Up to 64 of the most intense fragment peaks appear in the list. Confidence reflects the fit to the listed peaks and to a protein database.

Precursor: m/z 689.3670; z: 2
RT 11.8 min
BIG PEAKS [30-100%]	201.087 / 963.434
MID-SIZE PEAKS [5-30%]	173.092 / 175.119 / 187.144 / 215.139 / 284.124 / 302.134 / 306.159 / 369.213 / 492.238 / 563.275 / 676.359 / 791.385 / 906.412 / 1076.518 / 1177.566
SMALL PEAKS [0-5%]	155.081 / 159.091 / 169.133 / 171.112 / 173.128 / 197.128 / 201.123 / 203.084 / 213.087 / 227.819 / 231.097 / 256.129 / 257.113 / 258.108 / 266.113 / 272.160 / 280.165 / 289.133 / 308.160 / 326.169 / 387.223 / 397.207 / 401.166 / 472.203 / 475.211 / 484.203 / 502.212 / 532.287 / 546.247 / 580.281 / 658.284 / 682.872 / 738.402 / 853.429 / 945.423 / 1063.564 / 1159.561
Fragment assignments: 173.128 is a2, 1063.564 is y9, 201.123 is b2, 853.429 is y7, 532.287 is y9++, 738.402 is y6
Rank 1: SLNPIDFTTIEK (0.90)
PTMs: none
Matched intensity: 3%
Bonds covered: 4 of 11
Precursor neutral mass: 1376.719 Da
Probable co-eluting peptide: AETLGDDIAWMR (2+), giving 175.119 is y1, 201.087 is b2, 302.134 is b3, 306.159 is y2, 492.238 is y3, 563.275 is y4, 676.359 is y5, 791.385 is y6, 906.412 is y7, 963.434 is y8, 1076.518 is y9, 1177.566 is y10

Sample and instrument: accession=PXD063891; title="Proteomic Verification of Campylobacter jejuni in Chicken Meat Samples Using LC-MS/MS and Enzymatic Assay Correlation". Recorded for this sample: material: bacterial colonies isolated from retail chicken meat; medium: selective agar, microaerobic, 37 °C; extract: whole-cell lysate, in-gel trypsin digest. Proteolysis was carried out with trypsin. The instrument was Orbitrap Exploris 240.